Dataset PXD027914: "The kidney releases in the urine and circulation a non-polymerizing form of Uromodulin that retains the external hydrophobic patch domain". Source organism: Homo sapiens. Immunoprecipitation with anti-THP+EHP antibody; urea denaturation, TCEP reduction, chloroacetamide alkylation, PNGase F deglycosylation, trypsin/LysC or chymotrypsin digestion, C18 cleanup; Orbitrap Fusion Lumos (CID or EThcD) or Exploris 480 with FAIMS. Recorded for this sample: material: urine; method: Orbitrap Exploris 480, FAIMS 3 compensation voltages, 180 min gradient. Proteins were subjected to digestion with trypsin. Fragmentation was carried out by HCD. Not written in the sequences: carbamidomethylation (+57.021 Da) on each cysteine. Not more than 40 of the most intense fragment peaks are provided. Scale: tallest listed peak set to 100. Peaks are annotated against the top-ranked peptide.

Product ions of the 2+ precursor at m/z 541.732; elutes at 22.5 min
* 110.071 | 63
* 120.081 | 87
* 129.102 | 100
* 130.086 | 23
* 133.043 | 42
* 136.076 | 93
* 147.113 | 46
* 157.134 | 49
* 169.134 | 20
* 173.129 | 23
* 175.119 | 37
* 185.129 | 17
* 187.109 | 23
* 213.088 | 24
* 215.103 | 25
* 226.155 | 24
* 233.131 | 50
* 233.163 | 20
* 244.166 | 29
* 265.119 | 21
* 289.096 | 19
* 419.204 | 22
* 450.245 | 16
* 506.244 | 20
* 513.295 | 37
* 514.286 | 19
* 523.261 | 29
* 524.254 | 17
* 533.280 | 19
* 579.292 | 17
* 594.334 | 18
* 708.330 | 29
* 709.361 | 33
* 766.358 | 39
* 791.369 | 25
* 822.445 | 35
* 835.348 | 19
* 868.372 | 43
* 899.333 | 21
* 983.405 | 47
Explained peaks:
imm(F): 120.081
imm(C(cam)): 133.043
y1: 175.119
a2: 187.109
b2: 215.103
y3: 450.245
y4: 579.292
y5: 708.330
y6: 868.372
y7: 983.405
Putative peptide: VDCEEFQR
P(correct): 0.99
Molecular formula: C44H67N13O17S
Calculated monoisotopic mass: 1081.4499 Da
Explained intensity: 27%
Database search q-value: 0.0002
Protein's organism: Homo sapiens